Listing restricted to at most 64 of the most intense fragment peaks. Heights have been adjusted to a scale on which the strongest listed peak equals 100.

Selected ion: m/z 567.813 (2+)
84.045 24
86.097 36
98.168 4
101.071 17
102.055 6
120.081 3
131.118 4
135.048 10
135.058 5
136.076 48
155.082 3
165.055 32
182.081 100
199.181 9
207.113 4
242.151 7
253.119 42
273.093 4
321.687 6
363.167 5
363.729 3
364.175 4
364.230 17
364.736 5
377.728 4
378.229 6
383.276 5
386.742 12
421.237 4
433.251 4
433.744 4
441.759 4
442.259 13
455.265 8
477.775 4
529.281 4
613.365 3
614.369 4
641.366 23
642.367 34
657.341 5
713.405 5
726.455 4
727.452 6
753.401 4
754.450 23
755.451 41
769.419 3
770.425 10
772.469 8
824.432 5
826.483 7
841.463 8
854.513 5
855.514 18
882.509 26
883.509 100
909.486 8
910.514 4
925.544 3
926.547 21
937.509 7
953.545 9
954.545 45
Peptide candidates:
* LLREELQAY, probability 95%
Molecular formula: C51H83N13O16; Theoretical neutral mass: 1133.6081 Da; Bond coverage: 5 of 8; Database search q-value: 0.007; Species: Homo sapiens; Residues the ladder does not order: L1-R3
Peak annotations: 84.045: immonium E-H2O | 86.097: immonium L/I | 101.071: immonium Q | 102.055: immonium E | 136.076: immonium Y | 182.081: y1+ | 199.181: a2+ | 253.119: y2+ | 363.167: y3-H2O+ | 377.728: b6++ | 383.276: b3+ | 441.759: b7++ | 613.365: a5+ | 641.366: b5+ | 726.455: a6+ | 754.450: b6+ | 854.513: a7+ | 882.509: b7+ | 953.545: b8+

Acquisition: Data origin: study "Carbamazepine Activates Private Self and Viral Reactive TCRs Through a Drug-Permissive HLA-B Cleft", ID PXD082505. The origin of the sample is Homo sapiens. The study asks whether carbamazepine changes the HLA class I peptide repertoire of risk and non-risk HLA-B alleles, as part of explaining allele- and T-cell receptor-dependent carbamazepine hypersensitivity. Monoallelic 721.221 cells expressing HLA-B*15:02, HLA-B*57:01, HLA-B*58:01 or a B*58:01 T45M/E46A mutant were cultured without drug, with carbamazepine or with abacavir. Their HLA-bound peptides were profiled by immunopeptidomics (MAPPs). Recorded for this sample: strain: 721.221 B-lymphoblastoid cell line (monoallelic HLA); material: cells; genotype: HLA-B*15:02; treatment: no drug; extract: HLA class I-bound peptides (W6/32 immunoprecipitation, acid elution). Digestion enzyme: none used. Acquired on Orbitrap Fusion with HCD.